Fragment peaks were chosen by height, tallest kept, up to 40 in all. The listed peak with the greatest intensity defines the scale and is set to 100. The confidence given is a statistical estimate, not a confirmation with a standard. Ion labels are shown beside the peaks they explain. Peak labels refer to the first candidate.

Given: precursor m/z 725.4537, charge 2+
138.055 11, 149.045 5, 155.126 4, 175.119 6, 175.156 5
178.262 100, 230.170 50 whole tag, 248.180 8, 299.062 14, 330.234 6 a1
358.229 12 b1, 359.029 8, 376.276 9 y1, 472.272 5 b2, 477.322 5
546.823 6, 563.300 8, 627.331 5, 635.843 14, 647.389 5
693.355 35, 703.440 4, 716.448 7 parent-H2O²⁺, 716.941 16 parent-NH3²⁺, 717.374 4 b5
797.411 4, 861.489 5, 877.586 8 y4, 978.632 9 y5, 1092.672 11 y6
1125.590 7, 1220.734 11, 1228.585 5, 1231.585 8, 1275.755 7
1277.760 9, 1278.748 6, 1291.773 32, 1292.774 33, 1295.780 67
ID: (tmt)-QNTGSK(tmt)K(tmt)
How sure: 99%
Modifications: a TMT 6/10/11-plex tag on the N-terminus, a TMT 6/10/11-plex tag on K6 and a TMT 6/10/11-plex tag on K7
Elemental formula: C54[13C]12H115N14[15N]3O18
Mass error: +0.6 ppm
Matched intensity: 24%
Bond coverage: 5 of 6
Neutral mass: 1448.893 Da
Order taken from the database: G4-S5

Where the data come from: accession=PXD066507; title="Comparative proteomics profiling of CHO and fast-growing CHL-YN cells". The sample material stems from Cricetulus griseus. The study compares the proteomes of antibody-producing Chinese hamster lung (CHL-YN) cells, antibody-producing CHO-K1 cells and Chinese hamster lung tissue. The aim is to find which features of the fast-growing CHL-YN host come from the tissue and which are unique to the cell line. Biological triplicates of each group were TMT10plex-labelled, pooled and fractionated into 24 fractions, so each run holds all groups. The sample: tmt channels: CHO-K1-IgG cells, CHL-YN-IgG cells, lung tissue (triplicates); fraction: 12. Protein cleavage by trypsin. The fragmentation method was HCD, and the measurements were made on Orbitrap Fusion Lumos.